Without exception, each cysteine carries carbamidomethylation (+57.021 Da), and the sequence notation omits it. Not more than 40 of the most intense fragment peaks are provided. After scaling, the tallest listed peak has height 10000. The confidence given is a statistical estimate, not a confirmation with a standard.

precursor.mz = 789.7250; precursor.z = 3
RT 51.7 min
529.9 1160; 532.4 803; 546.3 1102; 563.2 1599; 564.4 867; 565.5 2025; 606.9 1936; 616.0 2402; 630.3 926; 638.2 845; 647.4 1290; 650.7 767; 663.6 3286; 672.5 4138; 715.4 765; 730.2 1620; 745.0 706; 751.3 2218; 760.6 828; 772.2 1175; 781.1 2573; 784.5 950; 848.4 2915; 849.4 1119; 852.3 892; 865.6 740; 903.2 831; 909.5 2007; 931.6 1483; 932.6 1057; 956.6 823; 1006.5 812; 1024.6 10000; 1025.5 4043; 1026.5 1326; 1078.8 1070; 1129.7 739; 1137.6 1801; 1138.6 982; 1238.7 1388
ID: HRGPDGVEPLATLN[+0.9840]GTLCAMTR
Certainty: 90%
Other candidates: none
Mods: deamidation on N14 | Elemental formula: C98H163N31O33S2 | Monoisotopic mass: 2366.1471 Da | Mass error: +2.6 ppm | Matched intensity: 75% | Bond coverage: 10 of 21 | Source protein: Serine--tRNA ligase (serS, U1ETA8) | Position in protein: 367-388 | Taxon: Cutibacterium granulosum | Observed mass: 2366.153 Da | Residues whose order the peaks leave open: H1-D5, G6-E8, P9-L10, C18-R22
Annotation: b10++ = 529.9, b5-NH3 = 546.3, b5 = 563.2, b11++ = 565.5, b12-H2O++ = 606.9, b12++ = 616.0, y5 = 638.2, b13-H2O++ = 663.6, b13++ = 672.5, b14++ = 730.2, y6 = 751.3, y14++ = 760.6, b8 = 848.4, b8 iso1 = 849.4, y7 = 852.3, y17++ = 903.2, y8 = 909.5, y9-H2O = 1006.5, y9 = 1024.6, y9 iso1 = 1025.5, b11 = 1129.7, y10 = 1137.6, y10 iso1 = 1138.6, y11 = 1238.7

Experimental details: The material is from Cutibacterium granulosum DSM 20700. The protease here was trypsin. The mass spectrometer used was Orbitrap Fusion Lumos, with CID as the fragmentation method. Fragments were measured at unit resolution, so match them within 0.5 m/z.